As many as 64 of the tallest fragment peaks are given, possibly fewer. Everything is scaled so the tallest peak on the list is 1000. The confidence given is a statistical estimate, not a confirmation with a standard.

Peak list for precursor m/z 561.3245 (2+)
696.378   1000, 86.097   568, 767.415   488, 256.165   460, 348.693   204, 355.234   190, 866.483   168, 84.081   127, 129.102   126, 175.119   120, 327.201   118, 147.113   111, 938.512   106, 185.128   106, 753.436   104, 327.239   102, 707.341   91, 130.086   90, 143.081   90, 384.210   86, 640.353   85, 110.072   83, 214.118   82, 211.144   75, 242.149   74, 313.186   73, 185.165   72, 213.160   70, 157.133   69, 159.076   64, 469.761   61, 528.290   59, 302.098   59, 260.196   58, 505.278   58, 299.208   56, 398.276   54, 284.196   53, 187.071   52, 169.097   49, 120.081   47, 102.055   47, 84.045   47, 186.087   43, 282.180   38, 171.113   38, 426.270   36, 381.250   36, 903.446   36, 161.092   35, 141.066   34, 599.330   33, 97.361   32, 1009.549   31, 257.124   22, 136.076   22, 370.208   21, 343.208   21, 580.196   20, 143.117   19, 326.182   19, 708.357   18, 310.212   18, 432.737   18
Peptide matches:
1. AALVAPAGQPAR | 99%
Modified residues: none | Calculated monoisotopic mass: 1120.6353 Da | Precursor mass error: -0.8 ppm | Share of listed intensity explained: 67% | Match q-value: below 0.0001 | Organism: Paracoccus denitrificans | Stretches of unproven order: G8-Q9, P10-A11
Peak labels:
175.119	y1
343.208	y3
528.290	y5
599.330	y6
696.378	y7
348.693	y7²⁺
767.415	y8
384.210	y8²⁺
866.483	y9
143.081	b2
256.165	b3
355.234	b4
426.270	b5
326.182	y3-NH3
327.239	a4
398.276	a5
143.117	VA-CO internal
157.133	AL-CO internal
169.097	AP internal
171.113	VA internal
185.128	AL internal
185.165	LV-CO internal
186.087	GQ internal
213.160	LV internal
257.124	AGQ internal
284.196	ALV internal
381.250	LVAP internal
84.045	Q-NH3 immonium
86.097	L/I immonium

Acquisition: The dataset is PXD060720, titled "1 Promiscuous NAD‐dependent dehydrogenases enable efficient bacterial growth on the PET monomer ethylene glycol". The biological source of the sample is Paracoccus denitrificans SD1. Experimental condition: material: cells. The protease used was trypsin. The instrument was Orbitrap Exploris 480, and the fragmentation method was HCD.